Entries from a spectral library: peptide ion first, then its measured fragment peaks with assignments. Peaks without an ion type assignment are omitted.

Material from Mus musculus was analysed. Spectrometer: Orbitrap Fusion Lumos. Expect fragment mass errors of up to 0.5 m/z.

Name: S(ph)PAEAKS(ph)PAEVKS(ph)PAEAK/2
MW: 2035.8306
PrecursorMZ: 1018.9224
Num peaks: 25
129.1 57 y1-H2O
167.0 13 b2-H3PO4
200.2 22 y2-H2O
218.2 26 y2
238.2 100 b3-H3PO4
318.2 13 b3-H2O
329.2 36 y3-H2O
336.1 15 b3
347.3 14 y3
367.2 51 b4-H3PO4
438.3 45 b5-H3PO4
447.3 11 b4-H2O
465.2 11 b4
497.3 20 y5-H2O
515.3 91 y5
516.3 18 y5 13C
566.3 47 b6-H3PO4
567.3 14 b6-H3PO4 13C
584.3 87 y6-H3PO4
585.3 16 y6-H3PO4 13C
664.2 14 b6
712.5 16 y7-H3PO4
811.6 15 y8-H3PO4
940.6 12 y9-H3PO4
1108.7 41 y11-H3PO4
Estimated probability: 99%